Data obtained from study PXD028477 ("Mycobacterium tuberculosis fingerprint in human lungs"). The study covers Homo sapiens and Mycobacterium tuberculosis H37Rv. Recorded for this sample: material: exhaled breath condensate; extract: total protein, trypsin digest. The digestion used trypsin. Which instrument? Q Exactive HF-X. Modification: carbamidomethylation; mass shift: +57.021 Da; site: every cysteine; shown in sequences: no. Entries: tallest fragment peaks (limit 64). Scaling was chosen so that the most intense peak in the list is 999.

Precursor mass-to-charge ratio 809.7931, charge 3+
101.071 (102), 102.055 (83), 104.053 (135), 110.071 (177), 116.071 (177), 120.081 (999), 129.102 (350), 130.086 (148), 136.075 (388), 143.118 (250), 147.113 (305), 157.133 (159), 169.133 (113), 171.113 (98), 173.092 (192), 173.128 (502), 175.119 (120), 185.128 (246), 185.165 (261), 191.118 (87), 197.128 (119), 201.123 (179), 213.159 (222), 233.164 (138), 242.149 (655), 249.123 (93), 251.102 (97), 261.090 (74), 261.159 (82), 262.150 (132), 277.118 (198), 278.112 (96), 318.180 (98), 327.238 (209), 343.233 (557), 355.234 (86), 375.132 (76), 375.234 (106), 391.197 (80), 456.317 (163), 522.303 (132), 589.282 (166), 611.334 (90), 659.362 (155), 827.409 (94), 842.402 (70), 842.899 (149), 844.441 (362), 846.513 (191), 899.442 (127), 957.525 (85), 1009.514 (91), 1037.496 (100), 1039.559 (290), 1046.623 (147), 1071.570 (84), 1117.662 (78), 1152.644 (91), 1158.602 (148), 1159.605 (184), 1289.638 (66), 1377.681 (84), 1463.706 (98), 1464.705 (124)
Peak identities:
y1 +K: 147.113
y3 +PV: 343.233
y4 +L: 456.317
y7 +YNL: 846.513
y9 +TV: 1046.623
y10 +A: 1117.662
b2 +VL: 213.159
b9: 1039.559
b10 +L: 1152.644
y1-H2O: 129.102
y1-NH3: 130.086
b11-H2O++: 611.334
a2: 185.165
internal-YNL: 391.197
imm(E): 102.055
imm(M): 104.053
imm(Y): 136.075
Candidate: VLLMRPEAELSAATVYNLLPVK (prob. 0.90)
Mods: none | Theoretical neutral mass: 2426.3607 Da | Precursor error: -1.3 ppm | Explained intensity: 31% | Source protein: Alpha-2-macroglobulin (A2M, Q7SIH1) | Location: 604-625 | Termini: one end was not made by the enzyme